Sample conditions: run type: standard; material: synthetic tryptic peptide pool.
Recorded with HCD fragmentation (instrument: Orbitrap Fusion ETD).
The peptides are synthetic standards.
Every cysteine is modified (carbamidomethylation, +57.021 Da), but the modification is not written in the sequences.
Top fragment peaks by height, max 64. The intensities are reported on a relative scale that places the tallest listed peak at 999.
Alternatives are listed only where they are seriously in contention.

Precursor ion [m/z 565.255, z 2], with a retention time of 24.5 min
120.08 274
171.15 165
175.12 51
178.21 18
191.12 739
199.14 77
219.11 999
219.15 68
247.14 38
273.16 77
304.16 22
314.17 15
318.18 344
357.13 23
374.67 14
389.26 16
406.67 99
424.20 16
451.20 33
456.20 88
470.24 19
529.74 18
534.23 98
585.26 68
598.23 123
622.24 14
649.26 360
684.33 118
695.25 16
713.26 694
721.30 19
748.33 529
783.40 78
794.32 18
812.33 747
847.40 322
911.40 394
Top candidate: AFVVDM(ox)M(ox)ER
Est. probability: 99%
Alternatives: none close
PTMs: oxidation on M6 and oxidation on M7; Explained intensity: 94%; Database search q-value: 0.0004
Interpreted peaks:
ion	m/z
imm. F	120.08
internal VV-CO	171.15
y1	175.12
a2	191.12
internal VV	199.14
b2	219.11
internal FV-CO	219.15
internal FV	247.14
y2	304.16
internal VVD	314.17
b3	318.18
y5++	357.13
y6-CH4SO++	374.67
y6++	406.67
y7-CH4SO++	424.20
y3	451.20
y7++	456.20
y8++	529.74
y4-CH4SO	534.23
y4	598.23
y5-CH4SO	649.26
y5-H2O	695.25
y5	713.26
y6-CH4SO	748.33
y6-H2O	794.32
y6	812.33
y7-CH4SO	847.40
y7	911.40